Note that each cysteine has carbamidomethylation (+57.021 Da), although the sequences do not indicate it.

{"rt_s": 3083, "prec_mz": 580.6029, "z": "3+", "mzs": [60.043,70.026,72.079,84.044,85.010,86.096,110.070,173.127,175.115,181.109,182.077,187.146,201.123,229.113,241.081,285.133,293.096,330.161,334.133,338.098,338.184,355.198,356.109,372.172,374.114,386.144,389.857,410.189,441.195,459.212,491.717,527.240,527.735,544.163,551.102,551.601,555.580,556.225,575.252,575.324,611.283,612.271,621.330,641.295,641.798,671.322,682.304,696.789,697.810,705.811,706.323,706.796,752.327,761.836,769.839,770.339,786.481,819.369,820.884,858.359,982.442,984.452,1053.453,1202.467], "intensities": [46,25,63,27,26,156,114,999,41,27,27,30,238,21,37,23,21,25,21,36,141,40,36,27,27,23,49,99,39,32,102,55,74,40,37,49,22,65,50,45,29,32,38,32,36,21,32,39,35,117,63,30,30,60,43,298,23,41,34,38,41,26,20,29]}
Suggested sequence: SIEEDIAYHATGDYR
Certainty: almost certain
Theoretical neutral mass: 1738.7798 Da | Mass error: +4.0 ppm | Bond coverage: 9 of 14 | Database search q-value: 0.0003 | Protein match: Annexin (L484_022108, W9QYY2) | Location: 132-146 | Residues the ladder does not order: S1-I2, D5-I6, T11-D13, Y14-R15
Matched peaks: 338.184: y2 +YR; 611.283: y5 +TGD; 682.304: y6 +A; 819.369: y7 +H; 410.189: y7 2+; 982.442: y8 +Y; 491.717: y8 2+; 527.240: y9 2+ +A; 641.295: y11 2+ +DI; 705.811: y12 2+ +E; 770.339: y13 2+ +E; 201.123: b2 +SI; 330.161: b3 +E; 459.212: b4 +E; 761.836: y13-NH3 2+; 441.195: b4-H2O; 556.225: b5-H2O; 173.127: a2; 60.043: imm. S; 84.044: imm. E-H2O; 86.096: imm. L/I; 110.070: imm. H; 641.798: y11 2+ isotope

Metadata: Species: Morus alba. Conditions of this sample: material: suspension culture cells; extract: total protein, phenol extraction, tryptic digest. The protease here was trypsin. Instrument: 6550 iFunnel Q-TOF LC/MS (fragmentation by CID).